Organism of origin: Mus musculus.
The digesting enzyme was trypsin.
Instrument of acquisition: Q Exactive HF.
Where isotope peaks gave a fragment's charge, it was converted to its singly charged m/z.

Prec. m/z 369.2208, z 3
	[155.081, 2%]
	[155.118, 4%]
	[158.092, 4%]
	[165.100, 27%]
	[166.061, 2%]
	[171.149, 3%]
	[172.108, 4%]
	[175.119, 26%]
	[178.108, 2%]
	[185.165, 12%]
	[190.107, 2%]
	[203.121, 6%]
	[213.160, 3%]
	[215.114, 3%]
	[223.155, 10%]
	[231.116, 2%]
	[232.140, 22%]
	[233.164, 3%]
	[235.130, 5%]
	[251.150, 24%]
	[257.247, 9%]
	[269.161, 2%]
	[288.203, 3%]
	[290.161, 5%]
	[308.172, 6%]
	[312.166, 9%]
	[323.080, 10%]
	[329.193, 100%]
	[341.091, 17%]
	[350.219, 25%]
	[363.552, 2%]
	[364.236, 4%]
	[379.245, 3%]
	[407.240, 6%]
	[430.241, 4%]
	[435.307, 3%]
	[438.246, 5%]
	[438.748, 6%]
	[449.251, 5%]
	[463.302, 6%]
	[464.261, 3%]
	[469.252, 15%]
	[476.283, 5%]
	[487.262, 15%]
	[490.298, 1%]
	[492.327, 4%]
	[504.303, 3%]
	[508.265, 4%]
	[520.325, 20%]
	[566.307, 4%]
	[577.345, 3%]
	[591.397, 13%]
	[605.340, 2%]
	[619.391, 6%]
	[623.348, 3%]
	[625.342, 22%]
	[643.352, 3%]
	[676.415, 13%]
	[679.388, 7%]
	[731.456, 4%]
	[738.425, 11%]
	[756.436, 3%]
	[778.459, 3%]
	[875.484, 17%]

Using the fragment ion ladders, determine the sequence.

Taking the precursor at m/z 369.2208 with its charge of 3+, we get a neutral mass of 1104.641 Da.

y ladder, read from the C-terminal end, beginning with water plus a proton (19.018):
y1 175.119: +156.101 = R
y2 232.140: +57.021 = G
y3 329.193: +97.053 = P
y4 430.241: +101.048 = T
y5 487.262: +57.021 = G
y? 643.352: +156.090 = a gap consistent with R, or G + V
y? 756.436: +113.084 = L/I
From the end of the y ladder to the whole peptide (MH+): 349.21 = a stretch that the mass alone does not identify

Here is the b series, read from the N-terminus and starting from a proton (1.007):
b2 213.160: +212.153 = a gap consistent with L/I + V
b3 350.219: +137.059 = H
b4 463.302: +113.083 = L/I
b5 520.325: +57.023 = G
b6 619.391: +99.066 = V
b7 676.415: +57.024 = G

What the steps support is [212.153 Da]HLGVGTPGR; they leave the rest open. Any L could be I.

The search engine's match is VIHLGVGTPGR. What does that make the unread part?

212.153 = VI (calculated 212.152)
Peptide mass: 1104.640 Da (calculated).

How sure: very strong, 99%
Identified fragments:
mz,ion
155.081,int(PG)
158.092,y1-NH3
165.100,y3(2+)
175.119,y1
185.165,a2
213.160,b2
215.114,y2-NH3
223.155,int(IH-CO)
232.140,y2
235.130,y5-H2O(2+)
251.150,int(IH)
308.172,int(HLG)
312.166,y3-NH3
329.193,y3
350.219,b3
364.236,int(IHL)
407.240,int(HLGV)
430.241,y4
435.307,a4
438.246,y9-H2O(2+)
463.302,b4
469.252,y5-H2O
487.262,y5
492.327,a5
520.325,b5
591.397,a6
619.391,b6
625.342,y7-H2O
643.352,y7
676.415,b7
738.425,y8-H2O
756.436,y8
875.484,y9-H2O